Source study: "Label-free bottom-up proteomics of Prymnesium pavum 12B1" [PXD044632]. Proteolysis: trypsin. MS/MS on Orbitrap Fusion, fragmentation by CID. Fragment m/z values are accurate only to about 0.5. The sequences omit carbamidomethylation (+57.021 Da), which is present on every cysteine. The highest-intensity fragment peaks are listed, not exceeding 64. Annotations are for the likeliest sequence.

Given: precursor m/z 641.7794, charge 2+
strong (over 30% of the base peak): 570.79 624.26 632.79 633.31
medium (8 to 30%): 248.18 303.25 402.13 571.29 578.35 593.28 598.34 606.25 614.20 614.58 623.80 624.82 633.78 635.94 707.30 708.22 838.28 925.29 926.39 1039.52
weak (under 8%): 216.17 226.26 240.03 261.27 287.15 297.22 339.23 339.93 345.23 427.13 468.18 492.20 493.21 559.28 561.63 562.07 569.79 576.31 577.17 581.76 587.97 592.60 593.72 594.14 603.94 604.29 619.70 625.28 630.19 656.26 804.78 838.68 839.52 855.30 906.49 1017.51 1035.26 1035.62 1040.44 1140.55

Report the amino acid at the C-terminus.
The residue is lysine (K).

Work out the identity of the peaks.
* 248.18 = y2 +TK
* 492.20 = y4 +DE
* 593.28 = y5 +T
* 707.30 = y6 +N
* 838.28 = y7 +M
* 925.29 = y8 +S
* 1039.52 = y9 +N
* 1140.55 = y10 +T
* 570.79 = y10²⁺
* 606.25 = y11²⁺ +A
* 906.49 = b9
* 1035.26 = b10 +E
* 226.26 = b3-H2O
* 427.13 = b5-H2O
* 559.28 = b6-NH3
* 1017.51 = b10-H2O
* 216.17 = a3
* 632.79 = precursor-H2O²⁺
* 708.22 = y6 13C
* 1040.44 = y9 13C

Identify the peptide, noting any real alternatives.
AATNSMNTDETK 99%